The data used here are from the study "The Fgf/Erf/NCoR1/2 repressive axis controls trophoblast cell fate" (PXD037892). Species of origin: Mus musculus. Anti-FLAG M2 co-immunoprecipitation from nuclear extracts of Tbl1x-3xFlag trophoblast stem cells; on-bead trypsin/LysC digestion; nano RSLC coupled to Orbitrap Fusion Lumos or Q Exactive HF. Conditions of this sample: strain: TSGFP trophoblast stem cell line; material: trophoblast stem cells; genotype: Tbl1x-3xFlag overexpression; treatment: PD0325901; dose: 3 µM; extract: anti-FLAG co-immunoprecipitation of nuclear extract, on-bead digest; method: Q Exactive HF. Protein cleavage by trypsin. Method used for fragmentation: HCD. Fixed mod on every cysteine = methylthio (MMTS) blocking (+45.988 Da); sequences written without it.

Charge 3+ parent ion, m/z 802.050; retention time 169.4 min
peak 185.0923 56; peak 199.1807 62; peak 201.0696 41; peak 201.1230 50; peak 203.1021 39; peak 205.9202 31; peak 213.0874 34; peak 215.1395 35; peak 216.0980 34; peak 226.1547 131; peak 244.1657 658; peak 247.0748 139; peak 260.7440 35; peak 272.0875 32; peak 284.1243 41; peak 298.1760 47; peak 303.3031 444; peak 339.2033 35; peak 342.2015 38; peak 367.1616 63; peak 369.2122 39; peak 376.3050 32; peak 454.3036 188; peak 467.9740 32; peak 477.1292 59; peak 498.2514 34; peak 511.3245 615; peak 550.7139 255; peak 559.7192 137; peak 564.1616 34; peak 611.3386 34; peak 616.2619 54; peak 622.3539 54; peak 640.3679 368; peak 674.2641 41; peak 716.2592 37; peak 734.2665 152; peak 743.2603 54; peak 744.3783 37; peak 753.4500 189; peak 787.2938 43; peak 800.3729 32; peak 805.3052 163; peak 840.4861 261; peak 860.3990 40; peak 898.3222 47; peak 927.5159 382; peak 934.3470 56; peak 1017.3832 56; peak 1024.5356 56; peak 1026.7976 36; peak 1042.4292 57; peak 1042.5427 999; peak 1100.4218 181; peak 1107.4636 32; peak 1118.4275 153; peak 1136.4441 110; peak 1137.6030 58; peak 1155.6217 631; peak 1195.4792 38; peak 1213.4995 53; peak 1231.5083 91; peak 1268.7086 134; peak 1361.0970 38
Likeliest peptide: MDDDSGLAETTLLDSSLEGPLPK [almost certain]
Modified residues: none
Monoisotopic mass: 2403.1363 Da
Matched intensity: 73%
Bond coverage: 16 of 22
Protein match: Symplekin (Sympk, Q80X82)
Position in protein: 1224-1246
Taxon: Mus musculus
Precursor neutral mass: 2403.128 Da
Stretches of unproven order: M1-D2, G6-L7, P20-L21, P22-K23
Fragment matches: int TT-H2O = 185.09; int SL = 201.12; int TT = 203.10; int TL = 215.14; y2-H2O = 226.15; y2 = 244.17; b2 = 247.07; int EGP = 284.12; int LLD = 342.20; y4 = 454.30; b4 = 477.13; y5 = 511.32; b5 = 564.16; y6-H2O = 622.35; y6 = 640.37; b7-H2O = 716.26; b7 = 734.27; y7 = 753.45; b8-H2O = 787.29; b8 = 805.31; y8 = 840.49; y9 = 927.52; b9 = 934.35; b10-H2O = 1017.38; y10-H2O = 1024.54; y10 = 1042.54; b11-H2O = 1118.43; b11 = 1136.44; y11 = 1155.62; b12-H2O = 1231.51; y12 = 1268.71